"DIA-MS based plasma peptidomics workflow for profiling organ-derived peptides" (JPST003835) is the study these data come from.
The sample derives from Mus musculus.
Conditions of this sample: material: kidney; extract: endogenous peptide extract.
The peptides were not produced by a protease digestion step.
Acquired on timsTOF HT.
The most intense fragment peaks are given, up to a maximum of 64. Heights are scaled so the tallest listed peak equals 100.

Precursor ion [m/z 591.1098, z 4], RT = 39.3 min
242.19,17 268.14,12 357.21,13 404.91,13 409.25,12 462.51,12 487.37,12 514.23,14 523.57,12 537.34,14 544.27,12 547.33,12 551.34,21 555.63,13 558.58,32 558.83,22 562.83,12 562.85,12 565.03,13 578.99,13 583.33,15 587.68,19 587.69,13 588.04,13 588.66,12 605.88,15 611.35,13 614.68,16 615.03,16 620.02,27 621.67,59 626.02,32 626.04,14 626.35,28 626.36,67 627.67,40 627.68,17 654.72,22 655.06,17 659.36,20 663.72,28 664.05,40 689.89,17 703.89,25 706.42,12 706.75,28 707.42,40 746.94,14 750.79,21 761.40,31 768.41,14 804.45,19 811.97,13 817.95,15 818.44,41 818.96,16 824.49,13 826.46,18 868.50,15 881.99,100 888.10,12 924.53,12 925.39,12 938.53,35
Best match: LKDLAGRLPAGPRGMGTALKLLL (60%)
Peak assignments:
  707.42 y21³⁺
  242.19 b2
  357.21 b3
  881.99 b18²⁺
  938.53 b19²⁺
  626.02 b19³⁺
  706.42 b21³⁺
  626.36 b19³⁺ iso1
  706.75 b21³⁺ iso1